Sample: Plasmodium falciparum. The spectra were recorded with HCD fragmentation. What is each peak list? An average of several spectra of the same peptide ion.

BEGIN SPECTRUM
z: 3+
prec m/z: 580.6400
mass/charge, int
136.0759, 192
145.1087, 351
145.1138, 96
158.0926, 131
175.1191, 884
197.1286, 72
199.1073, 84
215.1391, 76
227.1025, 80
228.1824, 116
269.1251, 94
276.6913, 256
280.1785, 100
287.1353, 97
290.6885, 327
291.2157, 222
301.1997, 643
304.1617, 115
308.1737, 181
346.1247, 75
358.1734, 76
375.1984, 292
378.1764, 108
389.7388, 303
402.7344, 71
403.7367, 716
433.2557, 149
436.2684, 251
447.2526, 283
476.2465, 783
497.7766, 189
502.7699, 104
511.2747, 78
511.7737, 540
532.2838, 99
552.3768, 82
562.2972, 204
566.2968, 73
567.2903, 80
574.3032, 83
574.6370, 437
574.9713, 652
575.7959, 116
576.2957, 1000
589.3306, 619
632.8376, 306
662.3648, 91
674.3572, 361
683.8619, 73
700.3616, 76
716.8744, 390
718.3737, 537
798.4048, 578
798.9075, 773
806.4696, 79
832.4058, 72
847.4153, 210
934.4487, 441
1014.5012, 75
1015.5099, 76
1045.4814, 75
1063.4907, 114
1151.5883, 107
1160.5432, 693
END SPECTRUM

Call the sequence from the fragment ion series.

Given a precursor m/z of 580.6400 and a charge of 3+, the neutral mass equals 1738.898 Da.

y ladder, starting at 19.018 for water plus a proton, read from the C-terminus:
y1 175.1191: +156.1013 = R
y2 304.1617: +129.0426 = E
y3 375.1984: +71.0367 = A
y4 476.2465: +101.0481 = T
y5 589.3306: +113.0841 = L/I
y6 718.3737: +129.0431 = E
y7 847.4153: +129.0416 = E
y8 934.4487: +87.0334 = S
y9 1063.4907: +129.0420 = E
y10 1160.5432: +97.0525 = P
From the end of the y ladder to the whole peptide (MH+): 579.36 = possibly K(+144.10) + Y, after taking off the terminal +144.10

The b ladder begins at 1.007 (a proton) and is read from the N-terminus:
b1 308.1737: +307.1664 = Y with the terminal +144.10
b? 806.4696: +498.2959 = residues left unassigned
b? 1151.5883: +345.1187 = residues left unassigned

Joining the ladders at b 308.1737 and y 1160.5432: 272.20 = K(+144.10)

Peptide: [+144.1021]-YK[+144.1021]PESEELTAER | calculated mass: 1738.898 Da. These steps cannot tell L from I.

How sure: very high
Peaks accounted for: 175.12 -> y1, 304.16 -> y2, 375.20 -> y3, 476.25 -> y4, 589.33 -> y5, 718.37 -> y6, 847.42 -> y7, 934.45 -> y8, 1063.49 -> y9, 1160.54 -> y10, 716.87 -> y11++, 308.17 -> b1, 290.69 -> b2++, 806.47 -> b4, 403.74 -> b4++, 447.25 -> b5++, 511.77 -> b6++, 1151.59 -> b7, 576.30 -> b7++, 632.84 -> b8++, 158.09 -> y1-NH3, 287.14 -> y2-NH3, 358.17 -> y3-NH3, 700.36 -> y6-H2O, 1045.48 -> y9-H2O, 502.77 -> b6-H2O++, 567.29 -> b7-H2O++, 674.36 -> b9-H2O++, 280.18 -> a1, 552.38 -> a2, 574.64 -> prec-H2O+++, 197.13 -> LT-H2O internal, 199.11 -> PE-CO internal, 215.14 -> LT internal, 227.10 -> PE internal, 346.12 -> ESE internal, 136.08 -> Y immonium, 145.11 -> cleaved tag, 574.97 -> prec-H2O+++ M+1